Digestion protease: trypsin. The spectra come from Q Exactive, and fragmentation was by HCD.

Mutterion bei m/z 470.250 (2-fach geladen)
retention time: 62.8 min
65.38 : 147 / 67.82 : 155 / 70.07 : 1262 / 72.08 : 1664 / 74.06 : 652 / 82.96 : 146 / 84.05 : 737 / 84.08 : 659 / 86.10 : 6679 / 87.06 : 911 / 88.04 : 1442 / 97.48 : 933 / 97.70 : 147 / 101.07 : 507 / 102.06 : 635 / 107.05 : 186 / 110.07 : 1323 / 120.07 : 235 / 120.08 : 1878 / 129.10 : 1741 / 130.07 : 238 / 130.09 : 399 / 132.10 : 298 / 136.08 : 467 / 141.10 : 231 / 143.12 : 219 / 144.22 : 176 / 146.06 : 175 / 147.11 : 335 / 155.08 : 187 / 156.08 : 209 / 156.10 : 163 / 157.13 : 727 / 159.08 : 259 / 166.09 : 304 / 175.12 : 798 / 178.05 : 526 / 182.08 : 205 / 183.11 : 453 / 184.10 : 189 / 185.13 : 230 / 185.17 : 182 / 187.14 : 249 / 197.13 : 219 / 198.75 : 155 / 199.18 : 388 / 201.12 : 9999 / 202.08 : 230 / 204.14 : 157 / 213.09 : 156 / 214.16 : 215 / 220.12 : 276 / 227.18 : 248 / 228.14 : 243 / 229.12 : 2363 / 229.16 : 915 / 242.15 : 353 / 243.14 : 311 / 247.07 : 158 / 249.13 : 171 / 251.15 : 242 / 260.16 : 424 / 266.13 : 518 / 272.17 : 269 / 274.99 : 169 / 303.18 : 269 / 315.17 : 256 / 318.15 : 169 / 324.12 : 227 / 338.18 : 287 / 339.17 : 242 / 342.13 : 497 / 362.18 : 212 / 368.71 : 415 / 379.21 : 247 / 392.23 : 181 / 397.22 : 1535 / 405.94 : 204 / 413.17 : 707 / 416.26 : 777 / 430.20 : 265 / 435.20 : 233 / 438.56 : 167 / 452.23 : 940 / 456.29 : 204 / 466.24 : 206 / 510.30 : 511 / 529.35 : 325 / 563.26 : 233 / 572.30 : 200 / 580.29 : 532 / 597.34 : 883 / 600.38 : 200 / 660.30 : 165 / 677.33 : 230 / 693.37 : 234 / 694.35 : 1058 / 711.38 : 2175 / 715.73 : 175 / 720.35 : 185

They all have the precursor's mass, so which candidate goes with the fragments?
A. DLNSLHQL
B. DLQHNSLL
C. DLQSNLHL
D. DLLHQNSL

Choose A, DLNSLHQL. Counting the matched b and y ions gives 8 for A, 3 for B, 3 for C and 3 for D.

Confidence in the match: 0.99
Annotation:
mz,ion
84.05,immonium Q-NH3
86.10,immonium L/I
87.06,immonium N
88.04,a1
101.07,immonium Q
110.07,immonium H
132.10,y1
201.12,a2
202.08,internal NS
228.14,internal LN
229.12,b2
242.15,y2-H2O
243.14,y2-NH3
251.15,internal LH
260.16,y2
266.13,internal HQ
315.17,a3
338.18,internal SLH
379.21,y3-H2O
397.22,y3
413.17,b4-NH3
430.20,b4
452.23,internal NSLH
466.24,internal SLHQ
510.30,y4
597.34,y5
693.37,y6-H2O
694.35,y6-NH3
711.38,y6